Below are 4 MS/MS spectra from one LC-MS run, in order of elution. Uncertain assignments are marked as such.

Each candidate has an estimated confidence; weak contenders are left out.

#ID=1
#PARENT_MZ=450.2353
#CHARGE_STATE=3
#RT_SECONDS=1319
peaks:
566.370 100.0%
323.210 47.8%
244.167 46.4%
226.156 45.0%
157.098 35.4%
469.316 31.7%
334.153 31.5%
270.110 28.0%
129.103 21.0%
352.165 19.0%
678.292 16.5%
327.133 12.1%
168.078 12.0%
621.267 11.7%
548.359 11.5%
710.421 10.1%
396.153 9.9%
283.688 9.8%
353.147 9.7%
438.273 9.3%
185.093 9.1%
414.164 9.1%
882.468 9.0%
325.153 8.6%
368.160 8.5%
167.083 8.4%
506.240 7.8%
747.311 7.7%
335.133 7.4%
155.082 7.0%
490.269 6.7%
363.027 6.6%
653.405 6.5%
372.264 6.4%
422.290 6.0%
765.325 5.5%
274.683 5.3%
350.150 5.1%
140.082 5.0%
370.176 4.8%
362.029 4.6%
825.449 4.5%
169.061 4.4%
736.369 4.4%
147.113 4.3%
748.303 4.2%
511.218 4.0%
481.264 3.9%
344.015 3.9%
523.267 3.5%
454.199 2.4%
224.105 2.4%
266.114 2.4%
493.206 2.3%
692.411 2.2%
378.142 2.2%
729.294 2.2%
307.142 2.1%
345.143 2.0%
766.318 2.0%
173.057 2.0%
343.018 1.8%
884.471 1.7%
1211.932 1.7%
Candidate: QGPSPGDGSPPKPK (secure)
Intensity explained: 78%; From protein: Rho GTPase-activating protein 17 (ARHGAP17, Q68EM7)
Fragment matches: y1-18 (129.10), y1 (147.11), GP internal (155.08), PS-28 internal (157.10), PS-18 internal (167.08), b2-18 (168.08), b2-17 (169.06), GD internal (173.06), PS internal (185.09), y2-18 (226.16), y2 (244.17), b3-17 (266.11), PGD internal (270.11), y5^2 (283.69), PPK internal (323.21), PGDG internal (327.13), b4-18 (352.17), b4-17 (353.15), b4 (370.18), y3 (372.26), PGDGS internal (414.16), PSPGD internal (454.20), y4 (469.32), y10-18^2 (481.26), y10^2 (490.27), b6-18 (506.24), PSPGDG internal (511.22), y5 (566.37), b7-18 (621.27), y6 (653.41), b8-18 (678.29), y7-18 (692.41), y7 (710.42), b9-18 (765.33), b9-17 (766.32), y8 (825.45), y9 (882.47)

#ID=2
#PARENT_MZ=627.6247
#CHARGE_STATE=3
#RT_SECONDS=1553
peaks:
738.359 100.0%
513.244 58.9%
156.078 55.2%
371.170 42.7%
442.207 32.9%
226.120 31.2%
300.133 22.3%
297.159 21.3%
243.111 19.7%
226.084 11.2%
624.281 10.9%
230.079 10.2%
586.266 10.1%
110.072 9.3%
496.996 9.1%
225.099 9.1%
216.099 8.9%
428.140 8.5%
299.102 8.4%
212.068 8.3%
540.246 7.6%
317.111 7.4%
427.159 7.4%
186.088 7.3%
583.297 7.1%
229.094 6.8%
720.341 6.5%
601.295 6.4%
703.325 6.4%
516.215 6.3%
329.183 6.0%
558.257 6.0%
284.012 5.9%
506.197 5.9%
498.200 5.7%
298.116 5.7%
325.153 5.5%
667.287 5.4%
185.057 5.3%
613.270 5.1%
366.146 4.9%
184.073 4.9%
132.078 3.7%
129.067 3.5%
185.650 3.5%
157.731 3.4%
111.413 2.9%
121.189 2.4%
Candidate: N[Deamidated]NSQIASGQNQPQAAAGSH (uncertain); or NNSQ[Deamidated]IASGQNQPQAAAGSH (outside chance); or NN[Deamidated]SQIASGQNQPQAAAGSH (outside chance)
From protein: Rho GTPase-activating protein 17 (ARHGAP17, Q68EM7)
Fragment matches (best match): immonium H (110.07), AG internal (129.07), y1 (156.08), y4^2 (186.09), b2-18 (212.07), SQ internal (216.10), y2-18 (225.10), QP internal (226.12), b2 (230.08), y2 (243.11), PQA internal (297.16), b3-18 (299.10), y3 (300.13), b3 (317.11), SQI internal (329.18), y4 (371.17), b4-18 (427.16), b4-17 (428.14), y5 (442.21), y6 (513.24), b5-18 (540.25), b5 (558.26), y7-17 (624.28), y8-18 (720.34), y8 (738.36)

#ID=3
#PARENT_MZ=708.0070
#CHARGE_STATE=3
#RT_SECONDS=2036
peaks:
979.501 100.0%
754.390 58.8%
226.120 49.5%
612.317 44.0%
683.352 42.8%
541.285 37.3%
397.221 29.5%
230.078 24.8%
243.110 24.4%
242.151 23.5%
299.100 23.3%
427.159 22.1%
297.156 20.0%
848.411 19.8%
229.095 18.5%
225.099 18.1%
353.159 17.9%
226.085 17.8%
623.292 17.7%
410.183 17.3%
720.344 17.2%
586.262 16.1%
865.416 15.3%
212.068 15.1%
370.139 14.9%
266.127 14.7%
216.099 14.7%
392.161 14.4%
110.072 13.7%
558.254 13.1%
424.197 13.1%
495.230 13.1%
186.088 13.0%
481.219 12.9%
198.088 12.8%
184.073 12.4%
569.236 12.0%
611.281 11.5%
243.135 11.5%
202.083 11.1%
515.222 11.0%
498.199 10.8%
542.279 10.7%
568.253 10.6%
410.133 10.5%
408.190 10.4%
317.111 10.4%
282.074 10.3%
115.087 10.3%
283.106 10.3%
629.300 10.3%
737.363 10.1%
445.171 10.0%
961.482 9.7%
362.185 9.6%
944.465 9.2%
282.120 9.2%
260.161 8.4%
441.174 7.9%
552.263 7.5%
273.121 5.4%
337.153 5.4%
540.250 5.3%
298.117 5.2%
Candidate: N[Deamidated]NSQIASGQNQPQAAAGSHQL (uncertain); or NNSQ[Deamidated]IASGQNQPQAAAGSHQL (outside chance); or NN[Deamidated]SQIASGQNQPQAAAGSHQL (outside chance)
From protein: Rho GTPase-activating protein 17 (ARHGAP17, Q68EM7)
Fragment matches (best match): immonium H (110.07), GQ internal (186.09), SQ-18 internal (198.09), a2 (202.08), b2-18 (212.07), SQ internal (216.10), SH internal (225.10), QP internal (226.12), b2 (230.08), y2-18 (242.15), QN internal (243.11), y2-17 (243.14), y2 (260.16), HQ internal (266.13), SGQ internal (273.12), GSH internal (282.12), PQA internal (297.16), b3-18 (299.10), b3 (317.11), SHQ internal (353.16), y3 (397.22), GSHQ internal (410.18), b4-18 (427.16), b4 (445.17), b5-18 (540.25), b5 (558.25), b6-18 (611.28), y6 (612.32), y7 (683.35), y8-17 (737.36), y8 (754.39), y9-17 (865.42), y10-18 (961.48), y10 (979.50)

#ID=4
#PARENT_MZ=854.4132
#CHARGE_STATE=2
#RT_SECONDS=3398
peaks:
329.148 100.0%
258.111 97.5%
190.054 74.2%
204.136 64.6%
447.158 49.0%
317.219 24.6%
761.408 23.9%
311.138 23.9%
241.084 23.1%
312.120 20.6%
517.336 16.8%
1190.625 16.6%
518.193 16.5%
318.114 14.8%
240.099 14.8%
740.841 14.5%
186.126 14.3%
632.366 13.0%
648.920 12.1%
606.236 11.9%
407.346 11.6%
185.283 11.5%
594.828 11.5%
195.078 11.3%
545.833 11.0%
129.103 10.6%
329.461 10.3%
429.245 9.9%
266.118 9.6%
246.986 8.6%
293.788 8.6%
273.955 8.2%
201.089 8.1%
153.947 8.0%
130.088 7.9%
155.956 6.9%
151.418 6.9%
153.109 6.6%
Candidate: [Acetyl]-M[Oxidation]QEASTQLEDSLLGK (secure)
Intensity explained: 58%; From protein: Rho GTPase-activating protein 17 (ARHGAP17, Q68EM7)
Fragment matches: y1-18 (129.10), y1-17 (130.09), y2-18 (186.13), b1 (190.05), y2 (204.14), QEA-18 internal (311.14), y3 (317.22), b2 (318.11), QEA internal (329.15), b3 (447.16), y5 (517.34), b4 (518.19), y6 (632.37), y7 (761.41), y11 (1190.63)

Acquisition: The sample under study is from Homo sapiens. Precursors were fragmented using HCD.